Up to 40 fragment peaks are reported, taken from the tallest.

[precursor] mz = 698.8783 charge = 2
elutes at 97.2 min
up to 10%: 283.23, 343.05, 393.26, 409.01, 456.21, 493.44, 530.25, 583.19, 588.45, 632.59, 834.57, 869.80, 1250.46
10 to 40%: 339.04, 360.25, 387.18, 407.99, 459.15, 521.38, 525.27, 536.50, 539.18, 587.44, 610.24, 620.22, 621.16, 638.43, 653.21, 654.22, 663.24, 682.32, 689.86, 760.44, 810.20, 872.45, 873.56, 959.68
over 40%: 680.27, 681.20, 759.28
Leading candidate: VAN[Ammonia-loss]LGSLGDQVNVK
P(correct): 70%
Peak labels: 360.25 = y3, 459.15 = y4, 525.27 = b6, 587.44 = y5, 588.45 = y5 iso1, 620.22 = b7-H2O, 621.16 = b7-H2O iso1, 638.43 = b7, 689.86 = precursor-H2O++, 759.28 = y7, 760.44 = y7 iso1, 810.20 = b9, 872.45 = y8, 873.56 = y8 iso1, 959.68 = y9, 1250.46 = b13

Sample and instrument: The biological source of the sample is Escherichia coli. Sample details: material: cells. Cleaved with trypsin. Data were collected with CID fragmentation on LTQ Orbitrap Elite. Low-resolution MS/MS; allow 0.5 m/z on fragment masses.